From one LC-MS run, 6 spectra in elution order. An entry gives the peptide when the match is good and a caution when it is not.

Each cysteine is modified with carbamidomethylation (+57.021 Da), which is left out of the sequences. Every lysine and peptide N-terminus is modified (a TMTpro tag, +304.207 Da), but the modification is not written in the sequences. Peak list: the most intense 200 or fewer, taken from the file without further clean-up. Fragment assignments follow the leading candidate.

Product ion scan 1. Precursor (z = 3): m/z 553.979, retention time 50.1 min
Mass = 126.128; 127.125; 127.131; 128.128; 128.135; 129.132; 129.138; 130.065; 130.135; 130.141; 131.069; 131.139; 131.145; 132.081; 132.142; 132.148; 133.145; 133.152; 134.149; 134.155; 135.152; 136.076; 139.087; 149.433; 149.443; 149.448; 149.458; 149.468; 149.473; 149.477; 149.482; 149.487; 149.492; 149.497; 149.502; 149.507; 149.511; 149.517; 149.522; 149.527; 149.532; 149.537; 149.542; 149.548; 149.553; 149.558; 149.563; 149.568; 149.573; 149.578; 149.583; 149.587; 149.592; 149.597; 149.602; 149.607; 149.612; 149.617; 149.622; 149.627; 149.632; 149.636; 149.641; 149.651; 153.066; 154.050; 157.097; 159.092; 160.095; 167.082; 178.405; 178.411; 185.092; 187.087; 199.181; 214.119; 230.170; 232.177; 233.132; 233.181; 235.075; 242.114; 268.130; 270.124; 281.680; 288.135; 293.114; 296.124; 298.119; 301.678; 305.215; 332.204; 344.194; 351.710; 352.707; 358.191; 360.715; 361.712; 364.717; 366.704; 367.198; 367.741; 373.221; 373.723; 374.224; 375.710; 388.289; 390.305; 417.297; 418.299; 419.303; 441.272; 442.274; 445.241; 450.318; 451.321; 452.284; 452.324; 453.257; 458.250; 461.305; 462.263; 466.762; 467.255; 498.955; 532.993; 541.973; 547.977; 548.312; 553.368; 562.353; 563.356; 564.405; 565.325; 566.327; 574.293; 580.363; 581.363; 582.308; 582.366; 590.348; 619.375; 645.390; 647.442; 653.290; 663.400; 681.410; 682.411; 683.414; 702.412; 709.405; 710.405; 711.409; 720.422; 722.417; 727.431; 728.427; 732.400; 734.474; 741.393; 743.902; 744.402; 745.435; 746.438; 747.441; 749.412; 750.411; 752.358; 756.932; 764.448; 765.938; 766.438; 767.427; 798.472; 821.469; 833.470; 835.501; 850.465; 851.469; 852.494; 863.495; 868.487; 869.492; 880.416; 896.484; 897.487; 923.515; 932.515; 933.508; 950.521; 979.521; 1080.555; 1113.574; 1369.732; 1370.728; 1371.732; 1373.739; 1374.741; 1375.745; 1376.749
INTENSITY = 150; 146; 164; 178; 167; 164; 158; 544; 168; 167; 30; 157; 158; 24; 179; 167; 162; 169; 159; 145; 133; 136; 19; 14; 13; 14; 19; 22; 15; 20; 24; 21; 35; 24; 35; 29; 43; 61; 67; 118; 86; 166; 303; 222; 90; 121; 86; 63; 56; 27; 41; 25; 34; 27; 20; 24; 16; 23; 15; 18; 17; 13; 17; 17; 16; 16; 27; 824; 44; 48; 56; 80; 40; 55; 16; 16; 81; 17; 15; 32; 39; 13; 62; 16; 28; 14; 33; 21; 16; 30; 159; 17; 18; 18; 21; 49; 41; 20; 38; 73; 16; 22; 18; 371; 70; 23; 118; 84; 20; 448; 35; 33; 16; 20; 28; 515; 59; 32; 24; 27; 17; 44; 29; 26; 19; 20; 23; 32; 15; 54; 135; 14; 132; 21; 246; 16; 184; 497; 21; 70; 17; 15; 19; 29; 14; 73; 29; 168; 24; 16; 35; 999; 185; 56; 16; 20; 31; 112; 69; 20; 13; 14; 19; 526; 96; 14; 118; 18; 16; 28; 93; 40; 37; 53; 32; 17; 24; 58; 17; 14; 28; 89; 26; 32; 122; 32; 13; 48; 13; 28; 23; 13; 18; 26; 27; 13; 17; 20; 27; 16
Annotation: nothing assigned
Suggested sequence: unidentified

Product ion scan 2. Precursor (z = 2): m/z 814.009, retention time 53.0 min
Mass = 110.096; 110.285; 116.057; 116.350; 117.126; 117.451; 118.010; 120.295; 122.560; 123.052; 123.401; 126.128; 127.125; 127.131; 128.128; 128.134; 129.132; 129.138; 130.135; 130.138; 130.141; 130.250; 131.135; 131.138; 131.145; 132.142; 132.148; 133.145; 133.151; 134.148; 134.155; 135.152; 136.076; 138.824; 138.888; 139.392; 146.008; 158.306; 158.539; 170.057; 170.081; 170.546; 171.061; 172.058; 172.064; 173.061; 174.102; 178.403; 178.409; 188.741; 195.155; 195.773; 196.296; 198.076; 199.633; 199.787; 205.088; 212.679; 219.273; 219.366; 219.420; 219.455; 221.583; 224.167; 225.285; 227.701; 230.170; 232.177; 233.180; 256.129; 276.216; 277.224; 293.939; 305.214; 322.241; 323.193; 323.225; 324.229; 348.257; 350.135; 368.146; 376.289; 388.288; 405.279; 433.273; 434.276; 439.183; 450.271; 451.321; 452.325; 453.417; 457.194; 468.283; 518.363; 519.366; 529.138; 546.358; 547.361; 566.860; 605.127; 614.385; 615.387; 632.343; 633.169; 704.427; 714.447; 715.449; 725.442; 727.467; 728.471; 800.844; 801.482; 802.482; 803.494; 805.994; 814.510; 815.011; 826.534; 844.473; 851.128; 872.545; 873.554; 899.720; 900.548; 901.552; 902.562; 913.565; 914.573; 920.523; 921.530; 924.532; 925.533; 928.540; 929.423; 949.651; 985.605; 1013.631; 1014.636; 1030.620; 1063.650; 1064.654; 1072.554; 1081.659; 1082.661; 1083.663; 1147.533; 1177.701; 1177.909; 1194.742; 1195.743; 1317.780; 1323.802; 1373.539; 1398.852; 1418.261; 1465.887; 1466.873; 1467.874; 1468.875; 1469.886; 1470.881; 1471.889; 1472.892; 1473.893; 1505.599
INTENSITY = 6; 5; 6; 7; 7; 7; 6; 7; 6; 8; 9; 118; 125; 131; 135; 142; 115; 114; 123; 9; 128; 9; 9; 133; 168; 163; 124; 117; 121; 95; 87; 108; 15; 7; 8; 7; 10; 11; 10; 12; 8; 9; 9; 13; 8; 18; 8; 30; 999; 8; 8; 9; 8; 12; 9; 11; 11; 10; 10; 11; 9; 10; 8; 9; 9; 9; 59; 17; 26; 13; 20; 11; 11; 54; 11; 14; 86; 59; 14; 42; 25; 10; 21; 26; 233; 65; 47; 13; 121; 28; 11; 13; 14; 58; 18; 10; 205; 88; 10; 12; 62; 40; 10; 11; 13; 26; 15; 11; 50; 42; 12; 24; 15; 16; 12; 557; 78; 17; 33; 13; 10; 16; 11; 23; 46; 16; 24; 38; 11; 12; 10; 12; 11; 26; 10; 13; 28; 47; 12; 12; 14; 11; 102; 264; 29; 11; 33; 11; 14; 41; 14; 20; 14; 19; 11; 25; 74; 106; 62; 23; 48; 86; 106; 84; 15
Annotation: [(451.321, "y1"), (614.385, "y2"), (727.467, "y3"), (826.534, "y4"), (913.565, "y5"), (1081.659, "y7"), (1194.742, "y8"), (433.273, "b1"), (546.358, "b2"), (714.447, "b4"), (801.482, "b5"), (900.548, "b6"), (1013.631, "b7"), (1063.650, "y7-H2O"), (405.279, "a1"), (518.363, "a2"), (256.129, "PAS internal"), (468.283, "PASVL internal"), (136.076, "immonium Y"), (305.214, "cleaved tag"), (126.128, "reporter"), (127.125, "reporter"), (127.131, "reporter"), (128.128, "reporter"), (128.134, "reporter"), (129.132, "reporter"), (129.138, "reporter"), (130.135, "reporter"), (130.138, "reporter"), (130.141, "reporter"), (131.135, "reporter"), (131.138, "reporter"), (131.145, "reporter"), (132.142, "reporter"), (132.148, "reporter"), (133.145, "reporter"), (133.151, "reporter"), (134.148, "reporter"), (134.155, "reporter"), (135.152, "reporter"), (434.276, "b1 isotope"), (452.325, "y1 isotope"), (519.366, "a2 isotope"), (547.361, "b2 isotope"), (615.387, "y2 isotope"), (715.449, "b4 isotope"), (728.471, "y3 isotope"), (802.482, "b5 isotope"), (1064.654, "y7-H2O isotope")]
Suggested sequence: QIPASVLYK - 0.99
Elemental formula: C64[13C]14H129N13[15N]4O19
Calculated monoisotopic mass: 1626.0002 Da
Intensity explained: 47%
Taxon: Homo sapiens
Stretches of unproven order: P3-A4

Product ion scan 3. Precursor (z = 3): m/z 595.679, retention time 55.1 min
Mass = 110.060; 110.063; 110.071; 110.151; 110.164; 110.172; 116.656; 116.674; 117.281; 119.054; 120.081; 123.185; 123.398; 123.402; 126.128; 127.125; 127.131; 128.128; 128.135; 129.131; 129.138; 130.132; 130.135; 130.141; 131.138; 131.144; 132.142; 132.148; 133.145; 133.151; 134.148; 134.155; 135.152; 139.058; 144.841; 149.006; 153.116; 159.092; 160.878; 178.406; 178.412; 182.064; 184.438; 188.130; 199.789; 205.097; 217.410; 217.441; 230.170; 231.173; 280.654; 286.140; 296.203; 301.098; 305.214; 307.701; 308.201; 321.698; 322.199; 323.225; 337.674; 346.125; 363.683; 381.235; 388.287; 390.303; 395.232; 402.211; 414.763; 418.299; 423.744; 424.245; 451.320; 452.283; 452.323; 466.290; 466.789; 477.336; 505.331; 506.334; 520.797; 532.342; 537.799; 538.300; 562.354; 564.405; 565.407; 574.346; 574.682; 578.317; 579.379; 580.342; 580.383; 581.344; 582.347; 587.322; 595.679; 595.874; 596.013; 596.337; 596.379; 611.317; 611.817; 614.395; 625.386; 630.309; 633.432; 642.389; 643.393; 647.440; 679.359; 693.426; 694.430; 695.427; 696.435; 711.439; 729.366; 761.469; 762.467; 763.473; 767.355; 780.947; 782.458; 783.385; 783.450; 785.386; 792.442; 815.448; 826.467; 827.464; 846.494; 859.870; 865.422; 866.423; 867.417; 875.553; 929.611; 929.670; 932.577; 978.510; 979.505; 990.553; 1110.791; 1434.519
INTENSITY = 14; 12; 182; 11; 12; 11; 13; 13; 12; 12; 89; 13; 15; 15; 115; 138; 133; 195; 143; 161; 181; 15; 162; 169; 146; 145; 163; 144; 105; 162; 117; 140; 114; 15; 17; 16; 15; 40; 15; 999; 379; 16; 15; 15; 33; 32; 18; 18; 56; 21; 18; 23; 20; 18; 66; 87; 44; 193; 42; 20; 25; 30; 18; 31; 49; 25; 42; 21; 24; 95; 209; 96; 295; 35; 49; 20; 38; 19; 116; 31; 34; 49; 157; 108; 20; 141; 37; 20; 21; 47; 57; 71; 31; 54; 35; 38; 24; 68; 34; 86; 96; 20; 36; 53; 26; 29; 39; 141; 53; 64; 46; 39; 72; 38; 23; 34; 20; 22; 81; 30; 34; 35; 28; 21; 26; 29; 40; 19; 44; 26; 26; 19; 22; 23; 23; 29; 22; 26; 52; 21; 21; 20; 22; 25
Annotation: [(451.320, "y1"), (564.405, "y2"), (711.439, "y3"), (826.467, "y4"), (418.299, "b1"), (505.331, "b2"), (642.389, "b3"), (321.698, "b3++"), (395.232, "b4++"), (423.744, "b5++"), (537.799, "b7++"), (611.317, "b8++"), (647.440, "y3-CH4SO"), (693.426, "y3-H2O"), (762.467, "y4-CH4SO"), (875.553, "y5-CH4SO"), (932.577, "y6-CH4SO"), (390.303, "a1"), (477.336, "a2"), (614.395, "a3"), (574.346, "prec-CH4SO+++"), (595.679, "prec+++"), (286.140, "GID internal"), (110.071, "immonium H"), (120.081, "immonium F"), (305.214, "cleaved tag"), (126.128, "reporter"), (127.125, "reporter"), (127.131, "reporter"), (128.128, "reporter"), (128.135, "reporter"), (129.131, "reporter"), (129.138, "reporter"), (130.132, "reporter"), (130.135, "reporter"), (130.141, "reporter"), (131.138, "reporter"), (131.144, "reporter"), (132.142, "reporter"), (132.148, "reporter"), (133.145, "reporter"), (133.151, "reporter"), (134.148, "reporter"), (134.155, "reporter"), (135.152, "reporter"), (322.199, "b3++ isotope"), (424.245, "b5++ isotope"), (452.323, "y1 isotope"), (506.334, "b2 isotope"), (538.300, "b7++ isotope"), (565.407, "y2 isotope"), (574.682, "prec-CH4SO+++ isotope"), (596.013, "prec+++ isotope"), (643.393, "b3 isotope"), (763.473, "y4-CH4SO isotope"), (827.464, "y4 isotope")]
Suggested sequence: LSHFGIDM[Oxidation]LK - 0.99
Elemental formula: C69[13C]14H135N15[15N]4O21S
Calculated monoisotopic mass: 1784.0152 Da
Intensity explained: 58%
Taxon: Homo sapiens
Stretches of unproven order: none

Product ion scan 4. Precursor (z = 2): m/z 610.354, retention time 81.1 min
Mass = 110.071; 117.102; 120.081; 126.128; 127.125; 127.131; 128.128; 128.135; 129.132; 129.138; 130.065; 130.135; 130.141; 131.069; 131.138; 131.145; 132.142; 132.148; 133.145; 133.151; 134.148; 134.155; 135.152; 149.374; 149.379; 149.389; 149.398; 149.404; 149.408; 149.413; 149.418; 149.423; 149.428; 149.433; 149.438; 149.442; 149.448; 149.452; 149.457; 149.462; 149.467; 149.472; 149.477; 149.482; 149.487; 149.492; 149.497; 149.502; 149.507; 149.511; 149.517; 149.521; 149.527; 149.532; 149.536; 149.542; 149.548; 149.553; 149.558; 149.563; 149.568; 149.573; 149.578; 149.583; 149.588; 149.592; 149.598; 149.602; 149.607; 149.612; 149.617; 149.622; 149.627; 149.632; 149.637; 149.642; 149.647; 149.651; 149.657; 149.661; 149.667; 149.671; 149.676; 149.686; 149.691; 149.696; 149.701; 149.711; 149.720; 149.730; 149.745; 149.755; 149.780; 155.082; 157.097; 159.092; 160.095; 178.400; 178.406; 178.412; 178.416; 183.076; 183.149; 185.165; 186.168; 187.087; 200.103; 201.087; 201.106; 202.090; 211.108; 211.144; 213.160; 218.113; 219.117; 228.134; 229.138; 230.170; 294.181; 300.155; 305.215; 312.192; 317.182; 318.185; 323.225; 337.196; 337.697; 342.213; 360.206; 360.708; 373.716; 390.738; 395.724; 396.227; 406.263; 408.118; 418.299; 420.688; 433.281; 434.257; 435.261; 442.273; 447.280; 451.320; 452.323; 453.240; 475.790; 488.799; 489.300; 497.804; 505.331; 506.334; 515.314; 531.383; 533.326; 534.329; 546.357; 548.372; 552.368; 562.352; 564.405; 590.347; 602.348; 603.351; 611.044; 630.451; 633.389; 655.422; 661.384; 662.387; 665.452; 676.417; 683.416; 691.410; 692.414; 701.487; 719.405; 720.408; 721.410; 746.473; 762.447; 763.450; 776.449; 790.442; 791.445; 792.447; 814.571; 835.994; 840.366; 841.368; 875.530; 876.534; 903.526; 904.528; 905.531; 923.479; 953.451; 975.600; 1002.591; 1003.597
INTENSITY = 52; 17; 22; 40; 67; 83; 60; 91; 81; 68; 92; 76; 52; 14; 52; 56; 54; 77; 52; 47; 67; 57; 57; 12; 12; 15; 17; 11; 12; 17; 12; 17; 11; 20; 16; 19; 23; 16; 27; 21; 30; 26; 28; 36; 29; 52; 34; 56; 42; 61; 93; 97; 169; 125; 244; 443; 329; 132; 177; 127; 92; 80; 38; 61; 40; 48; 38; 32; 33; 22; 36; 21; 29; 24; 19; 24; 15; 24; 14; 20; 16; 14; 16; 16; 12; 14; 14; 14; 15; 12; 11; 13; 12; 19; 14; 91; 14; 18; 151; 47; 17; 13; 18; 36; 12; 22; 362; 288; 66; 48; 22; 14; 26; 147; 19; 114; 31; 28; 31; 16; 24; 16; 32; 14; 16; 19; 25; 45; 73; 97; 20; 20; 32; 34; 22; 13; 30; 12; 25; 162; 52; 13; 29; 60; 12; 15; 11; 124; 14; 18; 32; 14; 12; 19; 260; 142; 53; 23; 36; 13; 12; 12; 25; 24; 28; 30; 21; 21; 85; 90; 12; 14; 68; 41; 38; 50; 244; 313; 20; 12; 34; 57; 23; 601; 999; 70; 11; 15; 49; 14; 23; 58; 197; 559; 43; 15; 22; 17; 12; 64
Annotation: [(218.113, "y2"), (317.182, "y3"), (434.257, "b1"), (533.326, "b2"), (719.405, "b3"), (790.442, "b4"), (903.526, "b5"), (1002.591, "b6"), (200.103, "y2-H2O"), (201.087, "y2-NH3"), (300.155, "y3-NH3"), (515.314, "b2-H2O"), (406.263, "a1"), (505.331, "a2"), (691.410, "a3"), (762.447, "a4"), (875.530, "a5"), (159.092, "immonium W"), (305.215, "cleaved tag"), (126.128, "reporter"), (127.125, "reporter"), (127.131, "reporter"), (128.128, "reporter"), (128.135, "reporter"), (129.132, "reporter"), (129.138, "reporter"), (130.135, "reporter"), (130.141, "reporter"), (131.138, "reporter"), (131.145, "reporter"), (132.142, "reporter"), (132.148, "reporter"), (133.145, "reporter"), (133.151, "reporter"), (134.148, "reporter"), (134.155, "reporter"), (135.152, "reporter"), (160.095, "immonium W isotope"), (201.106, "y2-H2O isotope"), (202.090, "y2-NH3 isotope"), (219.117, "y2 isotope"), (318.185, "y3 isotope"), (435.261, "b1 isotope"), (506.334, "a2 isotope"), (534.329, "b2 isotope"), (692.414, "a3 isotope")]
Suggested sequence: EVWALVQA - 0.98
Elemental formula: C51[13C]7H91N11[15N]2O15
Calculated monoisotopic mass: 1218.6933 Da
Intensity explained: 34%
Taxon: Homo sapiens
Stretches of unproven order: Q7-A8

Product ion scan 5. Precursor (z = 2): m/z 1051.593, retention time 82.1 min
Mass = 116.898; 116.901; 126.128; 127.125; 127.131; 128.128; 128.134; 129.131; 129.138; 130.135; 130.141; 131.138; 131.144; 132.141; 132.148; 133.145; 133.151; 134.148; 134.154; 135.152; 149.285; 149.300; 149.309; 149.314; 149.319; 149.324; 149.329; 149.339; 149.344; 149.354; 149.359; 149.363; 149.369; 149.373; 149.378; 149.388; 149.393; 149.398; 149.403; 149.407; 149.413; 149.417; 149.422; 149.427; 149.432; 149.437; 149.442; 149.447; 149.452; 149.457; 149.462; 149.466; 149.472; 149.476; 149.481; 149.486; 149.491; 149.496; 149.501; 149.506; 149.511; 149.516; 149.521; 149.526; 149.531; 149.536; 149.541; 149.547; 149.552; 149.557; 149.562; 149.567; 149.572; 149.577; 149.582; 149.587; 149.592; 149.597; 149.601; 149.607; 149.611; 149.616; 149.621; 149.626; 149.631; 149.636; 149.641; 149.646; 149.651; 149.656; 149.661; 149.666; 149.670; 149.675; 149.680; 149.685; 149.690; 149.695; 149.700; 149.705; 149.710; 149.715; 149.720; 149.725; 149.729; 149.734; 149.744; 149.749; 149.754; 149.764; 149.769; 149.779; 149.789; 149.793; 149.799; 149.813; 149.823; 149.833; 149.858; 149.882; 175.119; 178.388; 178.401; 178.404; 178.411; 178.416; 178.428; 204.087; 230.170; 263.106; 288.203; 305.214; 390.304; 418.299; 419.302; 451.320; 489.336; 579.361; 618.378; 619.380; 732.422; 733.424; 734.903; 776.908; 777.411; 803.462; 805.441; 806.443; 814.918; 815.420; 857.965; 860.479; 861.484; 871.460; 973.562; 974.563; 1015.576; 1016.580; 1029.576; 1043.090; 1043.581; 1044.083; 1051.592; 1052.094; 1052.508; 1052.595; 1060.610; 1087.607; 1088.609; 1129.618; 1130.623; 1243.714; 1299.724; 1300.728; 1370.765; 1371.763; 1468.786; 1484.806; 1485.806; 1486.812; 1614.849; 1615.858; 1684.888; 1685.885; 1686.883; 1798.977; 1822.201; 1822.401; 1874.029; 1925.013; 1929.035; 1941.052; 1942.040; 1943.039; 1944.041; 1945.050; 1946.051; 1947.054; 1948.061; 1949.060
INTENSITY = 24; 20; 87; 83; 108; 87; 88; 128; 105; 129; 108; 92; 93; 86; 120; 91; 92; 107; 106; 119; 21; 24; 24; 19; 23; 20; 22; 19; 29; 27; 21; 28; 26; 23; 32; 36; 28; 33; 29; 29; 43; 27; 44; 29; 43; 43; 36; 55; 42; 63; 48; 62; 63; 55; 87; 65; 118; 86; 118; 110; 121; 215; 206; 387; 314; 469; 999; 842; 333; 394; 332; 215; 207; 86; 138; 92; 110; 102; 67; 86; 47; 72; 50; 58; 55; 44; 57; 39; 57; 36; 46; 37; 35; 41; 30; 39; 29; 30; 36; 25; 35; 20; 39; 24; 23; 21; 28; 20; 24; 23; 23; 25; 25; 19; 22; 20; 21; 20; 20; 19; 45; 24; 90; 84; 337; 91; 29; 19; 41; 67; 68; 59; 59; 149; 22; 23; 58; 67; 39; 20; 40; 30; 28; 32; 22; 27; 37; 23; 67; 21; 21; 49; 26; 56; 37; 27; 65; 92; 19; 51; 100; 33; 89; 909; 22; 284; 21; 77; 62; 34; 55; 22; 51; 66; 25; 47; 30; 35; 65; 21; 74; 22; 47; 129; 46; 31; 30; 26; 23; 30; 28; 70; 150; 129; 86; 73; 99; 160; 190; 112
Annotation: [(175.119, "y1"), (288.203, "y2"), (805.441, "y7"), (1015.576, "y9"), (1129.618, "y10"), (1299.724, "y12"), (1370.765, "y13"), (1484.806, "y14"), (1684.888, "y16"), (418.299, "b1"), (489.336, "b2"), (618.378, "b3"), (732.422, "b4"), (803.462, "b5"), (860.479, "b6"), (973.562, "b7"), (1087.607, "b8"), (1468.786, "b12-NH3"), (390.304, "a1"), (1051.592, "prec++"), (305.214, "cleaved tag"), (126.128, "reporter"), (127.125, "reporter"), (127.131, "reporter"), (128.128, "reporter"), (128.134, "reporter"), (129.131, "reporter"), (129.138, "reporter"), (130.135, "reporter"), (130.141, "reporter"), (131.138, "reporter"), (131.144, "reporter"), (132.141, "reporter"), (132.148, "reporter"), (133.145, "reporter"), (133.151, "reporter"), (134.148, "reporter"), (134.154, "reporter"), (135.152, "reporter"), (419.302, "b1 isotope"), (619.380, "b3 isotope"), (733.424, "b4 isotope"), (806.443, "y7 isotope"), (861.484, "b6 isotope"), (974.563, "b7 isotope"), (1088.609, "b8 isotope"), (1300.728, "y12 isotope")]
Suggested sequence: LAENAGLNPISTVTELR - 0.90
Elemental formula: C85[13C]7H157N23[15N]2O30
Calculated monoisotopic mass: 2101.1704 Da
Intensity explained: 20%
Taxon: Homo sapiens
Stretches of unproven order: P9-I10, S11-E15

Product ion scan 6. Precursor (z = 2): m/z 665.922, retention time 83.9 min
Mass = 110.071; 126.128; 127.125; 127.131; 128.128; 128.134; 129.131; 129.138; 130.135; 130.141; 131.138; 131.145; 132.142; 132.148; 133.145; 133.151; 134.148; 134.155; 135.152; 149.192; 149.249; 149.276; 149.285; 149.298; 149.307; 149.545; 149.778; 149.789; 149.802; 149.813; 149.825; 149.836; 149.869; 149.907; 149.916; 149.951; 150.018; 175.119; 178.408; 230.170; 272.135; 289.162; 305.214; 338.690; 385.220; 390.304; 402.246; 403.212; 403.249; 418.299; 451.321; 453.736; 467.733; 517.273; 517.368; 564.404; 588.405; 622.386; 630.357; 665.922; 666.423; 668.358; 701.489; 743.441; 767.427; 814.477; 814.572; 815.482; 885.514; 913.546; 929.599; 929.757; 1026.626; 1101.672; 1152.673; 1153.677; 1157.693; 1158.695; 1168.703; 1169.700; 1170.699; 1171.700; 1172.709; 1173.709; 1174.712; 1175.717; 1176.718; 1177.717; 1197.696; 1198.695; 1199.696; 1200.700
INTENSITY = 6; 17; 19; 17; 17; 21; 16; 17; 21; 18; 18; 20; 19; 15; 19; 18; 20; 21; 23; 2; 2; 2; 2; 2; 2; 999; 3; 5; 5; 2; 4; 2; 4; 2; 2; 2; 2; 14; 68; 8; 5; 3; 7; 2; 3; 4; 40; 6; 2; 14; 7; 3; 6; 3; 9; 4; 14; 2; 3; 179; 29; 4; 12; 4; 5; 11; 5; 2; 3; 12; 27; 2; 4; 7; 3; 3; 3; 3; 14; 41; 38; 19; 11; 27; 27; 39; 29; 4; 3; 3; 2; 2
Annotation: [(175.119, "y1"), (289.162, "y2"), (402.246, "y3"), (517.273, "y4"), (630.357, "y5"), (743.441, "y6"), (814.477, "y7"), (913.546, "y8"), (418.299, "b1"), (517.368, "b2"), (588.405, "b3"), (701.489, "b4"), (814.572, "b5"), (929.599, "b6"), (272.135, "y2-NH3"), (385.220, "y3-NH3"), (390.304, "a1"), (665.922, "prec++"), (305.214, "cleaved tag"), (126.128, "reporter"), (127.125, "reporter"), (127.131, "reporter"), (128.128, "reporter"), (128.134, "reporter"), (129.131, "reporter"), (129.138, "reporter"), (130.135, "reporter"), (130.141, "reporter"), (131.138, "reporter"), (131.145, "reporter"), (132.142, "reporter"), (132.148, "reporter"), (133.145, "reporter"), (133.151, "reporter"), (134.148, "reporter"), (134.155, "reporter"), (135.152, "reporter"), (403.249, "y3 isotope"), (666.423, "prec++ isotope"), (815.482, "y7 isotope")]
Suggested sequence: LVAILDINR - 0.90
Elemental formula: C54[13C]7H108N14[15N]2O16
Calculated monoisotopic mass: 1329.8305 Da
Intensity explained: 34%
Taxon: Homo sapiens
Stretches of unproven order: none

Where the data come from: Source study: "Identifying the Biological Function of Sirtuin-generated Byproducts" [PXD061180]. Sample species: Homo sapiens. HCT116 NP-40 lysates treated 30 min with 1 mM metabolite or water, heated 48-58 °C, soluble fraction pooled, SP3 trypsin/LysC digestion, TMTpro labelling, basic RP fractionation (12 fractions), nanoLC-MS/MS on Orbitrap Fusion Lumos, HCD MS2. Conditions of this sample: strain: HCT116; material: cell lysate; extract: soluble fraction after 48-58 °C heat gradient; multiplexed treatments: water control, O-acetyl-ADP-ribose, ADP-ribose, nicotinamide, NAD, AMP (1 mM each). Digestion protease: trypsin. Data were collected with HCD fragmentation on Orbitrap Fusion Lumos.